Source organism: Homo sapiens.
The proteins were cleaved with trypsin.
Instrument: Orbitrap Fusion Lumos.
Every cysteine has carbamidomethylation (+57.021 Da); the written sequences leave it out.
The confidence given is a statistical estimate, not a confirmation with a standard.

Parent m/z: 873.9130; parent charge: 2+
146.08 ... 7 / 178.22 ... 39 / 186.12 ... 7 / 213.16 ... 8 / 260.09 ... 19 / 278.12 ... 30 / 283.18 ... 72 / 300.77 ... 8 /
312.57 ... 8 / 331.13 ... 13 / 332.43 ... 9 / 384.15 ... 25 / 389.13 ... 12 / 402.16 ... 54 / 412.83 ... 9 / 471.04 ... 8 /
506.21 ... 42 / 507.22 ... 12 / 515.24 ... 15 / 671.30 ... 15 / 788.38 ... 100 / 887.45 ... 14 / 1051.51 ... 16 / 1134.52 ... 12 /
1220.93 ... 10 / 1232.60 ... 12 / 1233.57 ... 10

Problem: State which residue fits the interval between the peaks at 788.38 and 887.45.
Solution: Gap of 99.07 observed, consistent with residue mass 99.07 for valine (V).

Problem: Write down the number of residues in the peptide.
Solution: It has 17 residues.

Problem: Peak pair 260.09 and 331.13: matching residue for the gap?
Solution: The separation is 71.04, consistent with alanine (A) at residue mass 71.04.

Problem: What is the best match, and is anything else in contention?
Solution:
1. SGDAAIVDMVPGKPMCV [almost certain]

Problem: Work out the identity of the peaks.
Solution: 186.12 [internal-GK] | 213.16 [internal-IV] | 260.09 [b(3)] | 278.12 [y(2)] | 283.18 [internal-PGK] | 331.13 [b(4)] | 384.15 [b(5)-H2O] | 389.13 [internal-PMC] | 402.16 [b(5)] | 506.21 [y(4)] | 671.30 [internal-PGKPMC] | 788.38 [y(7)] | 887.45 [y(8)]

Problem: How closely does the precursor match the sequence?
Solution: Theoretical m/z 873.9148; mass error -2.1 ppm.